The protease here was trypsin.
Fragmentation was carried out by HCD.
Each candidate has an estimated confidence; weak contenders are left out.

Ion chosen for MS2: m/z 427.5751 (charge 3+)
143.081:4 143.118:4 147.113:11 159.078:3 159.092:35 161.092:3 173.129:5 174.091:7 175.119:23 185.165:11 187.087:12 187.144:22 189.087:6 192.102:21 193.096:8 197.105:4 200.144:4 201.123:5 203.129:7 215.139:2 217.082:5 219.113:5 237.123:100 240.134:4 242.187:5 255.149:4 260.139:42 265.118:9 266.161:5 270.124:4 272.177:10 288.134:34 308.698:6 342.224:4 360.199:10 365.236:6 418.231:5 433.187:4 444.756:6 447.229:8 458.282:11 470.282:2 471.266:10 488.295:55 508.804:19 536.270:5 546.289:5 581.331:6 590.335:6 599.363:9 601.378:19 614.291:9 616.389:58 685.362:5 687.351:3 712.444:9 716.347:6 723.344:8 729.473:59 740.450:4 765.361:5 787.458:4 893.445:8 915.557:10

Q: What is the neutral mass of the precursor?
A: 1279.703 Da, i.e. (m/z − 1.00728) × 3.

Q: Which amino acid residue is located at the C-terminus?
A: Lysine, written K.

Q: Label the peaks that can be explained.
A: 147.11 is y1 +K, 488.30 is y4 +GRQ, 616.39 is y5 +K, 308.70 is y5++, 729.47 is y6 +L, 365.24 is y6++, 915.56 is y7 +W, 458.28 is y7++, 508.80 is y8++ +T, 590.34 is y9++ +Y, 265.12 is b2 +TY, 470.28 is y4-H2O, 471.27 is y4-NH3, 599.36 is y5-NH3, 712.44 is y6-NH3, 581.33 is y9-H2O++, 237.12 is a2, 242.19 is int LK, 260.14 is int TW-CO, 270.12 is int TW-H2O, 288.13 is int TW, 342.22 is int KGR, 159.09 is Imm-W

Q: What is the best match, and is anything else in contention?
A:
  TYTWLKGRQK, probability 0.99

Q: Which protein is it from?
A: CD109 antigen (CD109, A0A3Q2H3X2), residues 1088 to 1097.